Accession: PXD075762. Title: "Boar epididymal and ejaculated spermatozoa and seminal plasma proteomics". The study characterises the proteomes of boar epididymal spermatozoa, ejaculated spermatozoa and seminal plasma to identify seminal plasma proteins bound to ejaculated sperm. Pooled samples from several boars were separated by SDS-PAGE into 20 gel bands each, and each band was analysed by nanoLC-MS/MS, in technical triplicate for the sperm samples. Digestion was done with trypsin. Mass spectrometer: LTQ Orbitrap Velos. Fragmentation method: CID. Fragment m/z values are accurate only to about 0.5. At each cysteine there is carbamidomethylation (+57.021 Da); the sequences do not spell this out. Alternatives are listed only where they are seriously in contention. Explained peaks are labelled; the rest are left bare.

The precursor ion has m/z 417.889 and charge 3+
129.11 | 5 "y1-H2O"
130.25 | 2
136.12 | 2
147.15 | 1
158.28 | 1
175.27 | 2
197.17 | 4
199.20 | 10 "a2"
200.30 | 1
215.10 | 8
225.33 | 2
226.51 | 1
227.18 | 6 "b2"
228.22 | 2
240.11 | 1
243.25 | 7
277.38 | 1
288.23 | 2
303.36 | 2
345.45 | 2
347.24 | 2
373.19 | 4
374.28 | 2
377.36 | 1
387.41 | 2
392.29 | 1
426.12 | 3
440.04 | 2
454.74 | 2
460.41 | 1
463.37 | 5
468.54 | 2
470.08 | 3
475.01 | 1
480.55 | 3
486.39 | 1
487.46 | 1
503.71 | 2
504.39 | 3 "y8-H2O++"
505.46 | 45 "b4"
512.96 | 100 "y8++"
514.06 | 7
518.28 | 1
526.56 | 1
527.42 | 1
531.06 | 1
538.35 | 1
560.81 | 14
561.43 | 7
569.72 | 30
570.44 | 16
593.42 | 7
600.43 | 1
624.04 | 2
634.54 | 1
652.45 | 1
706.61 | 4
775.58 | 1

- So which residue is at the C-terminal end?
  Lysine (K)

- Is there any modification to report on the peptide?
  The answer is no.

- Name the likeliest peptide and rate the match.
  EPFMLFSPRK
Chance of being right: 99%

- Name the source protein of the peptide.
  unspecific monooxygenase (A0A8D1TJ99), residues 195 to 204.